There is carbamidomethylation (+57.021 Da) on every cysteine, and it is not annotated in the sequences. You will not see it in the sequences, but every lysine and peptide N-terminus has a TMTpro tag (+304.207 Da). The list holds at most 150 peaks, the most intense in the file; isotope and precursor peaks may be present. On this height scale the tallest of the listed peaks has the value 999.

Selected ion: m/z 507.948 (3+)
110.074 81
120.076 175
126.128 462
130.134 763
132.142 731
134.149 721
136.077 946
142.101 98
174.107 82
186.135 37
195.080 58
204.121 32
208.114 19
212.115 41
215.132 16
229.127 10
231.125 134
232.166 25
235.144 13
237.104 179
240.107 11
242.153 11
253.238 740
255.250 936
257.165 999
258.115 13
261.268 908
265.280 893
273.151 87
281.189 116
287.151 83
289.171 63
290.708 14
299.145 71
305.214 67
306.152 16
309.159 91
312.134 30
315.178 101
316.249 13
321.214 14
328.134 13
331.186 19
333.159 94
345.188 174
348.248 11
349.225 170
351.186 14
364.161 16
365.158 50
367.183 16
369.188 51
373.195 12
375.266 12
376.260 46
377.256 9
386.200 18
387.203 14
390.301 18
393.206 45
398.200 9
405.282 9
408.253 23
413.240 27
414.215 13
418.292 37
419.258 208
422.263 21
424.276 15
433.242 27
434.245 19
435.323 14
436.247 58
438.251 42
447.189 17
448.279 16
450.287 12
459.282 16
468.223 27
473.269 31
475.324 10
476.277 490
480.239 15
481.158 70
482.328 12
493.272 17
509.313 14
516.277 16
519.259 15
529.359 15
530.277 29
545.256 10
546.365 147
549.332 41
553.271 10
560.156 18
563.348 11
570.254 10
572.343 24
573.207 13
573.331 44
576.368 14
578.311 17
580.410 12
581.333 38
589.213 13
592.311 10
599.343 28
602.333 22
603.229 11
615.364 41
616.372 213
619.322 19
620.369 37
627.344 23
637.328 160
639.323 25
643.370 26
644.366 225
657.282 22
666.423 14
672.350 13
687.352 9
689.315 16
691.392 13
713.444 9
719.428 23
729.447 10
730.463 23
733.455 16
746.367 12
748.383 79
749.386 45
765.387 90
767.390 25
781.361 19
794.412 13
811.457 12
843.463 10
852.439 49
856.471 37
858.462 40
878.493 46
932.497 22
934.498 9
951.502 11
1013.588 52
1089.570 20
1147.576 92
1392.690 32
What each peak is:
637.328  y5
765.387  y6 +Q
419.258  b1 +N
476.277  b2 +G
573.331  b3 +P
644.366  b4 +A
619.322  y5-18
627.344  b4-17
448.279  a2
616.372  a4
136.077  Y immonium
305.214  whole tag
126.128  reporter ion
130.134  reporter ion
132.142  reporter ion
134.149  reporter ion
Leading candidate: NGPALQEAYVR
Reliability: 95%
Also possible: none found
Molecular formula: C61[13C]7H109N17[15N]2O20 | Explained intensity: 36% | Precursor neutral mass: 1520.822 Da

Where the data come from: Taxonomy: Cricetulus griseus. Digestion of the proteins employed trypsin. Instrument: timsTOF Pro.